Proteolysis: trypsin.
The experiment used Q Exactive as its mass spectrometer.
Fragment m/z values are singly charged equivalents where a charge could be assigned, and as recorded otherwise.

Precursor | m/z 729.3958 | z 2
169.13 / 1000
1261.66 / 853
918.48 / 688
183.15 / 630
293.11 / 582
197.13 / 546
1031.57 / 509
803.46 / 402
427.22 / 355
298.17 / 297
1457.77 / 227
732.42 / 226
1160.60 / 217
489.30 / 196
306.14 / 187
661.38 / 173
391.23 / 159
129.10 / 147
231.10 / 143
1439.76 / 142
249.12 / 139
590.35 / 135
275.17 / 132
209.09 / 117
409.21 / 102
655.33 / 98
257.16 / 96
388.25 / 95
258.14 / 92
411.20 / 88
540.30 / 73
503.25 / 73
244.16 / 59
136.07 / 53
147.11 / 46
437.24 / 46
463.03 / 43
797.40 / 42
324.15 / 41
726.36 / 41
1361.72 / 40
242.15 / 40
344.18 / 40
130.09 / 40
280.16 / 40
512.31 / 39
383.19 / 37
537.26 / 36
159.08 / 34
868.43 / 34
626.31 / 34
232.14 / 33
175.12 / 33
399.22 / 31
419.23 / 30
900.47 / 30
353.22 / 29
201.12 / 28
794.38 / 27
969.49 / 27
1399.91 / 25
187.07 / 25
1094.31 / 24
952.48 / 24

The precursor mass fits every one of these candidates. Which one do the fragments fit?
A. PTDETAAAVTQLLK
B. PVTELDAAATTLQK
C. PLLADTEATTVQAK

Option B.

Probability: 0.99
Matched peaks: 147.11 -> y_1, 275.17 -> y_2, 388.25 -> y_3, 489.30 -> y_4, 590.35 -> y_5, 661.38 -> y_6, 732.42 -> y_7, 803.46 -> y_8, 918.48 -> y_9, 1031.57 -> y_10, 1160.60 -> y_11, 1261.66 -> y_12, 197.13 -> b_2, 298.17 -> b_3, 427.22 -> b_4, 540.30 -> b_5, 655.33 -> b_6, 726.36 -> b_7, 797.40 -> b_8, 868.43 -> b_9, 969.49 -> b_10, 129.10 -> y_1-H2O, 130.09 -> y_1-NH3, 257.16 -> y_2-H2O, 258.14 -> y_2-NH3, 900.47 -> y_9-H2O, 280.16 -> b_3-H2O, 409.21 -> b_4-H2O, 169.13 -> a_2, 399.22 -> a_4, 512.31 -> a_5, 1457.77 -> p, 159.08 -> int DA-CO, 187.07 -> int DA, 201.12 -> int VT, 231.10 -> int TE, 242.15 -> int LQ, 344.18 -> int TEL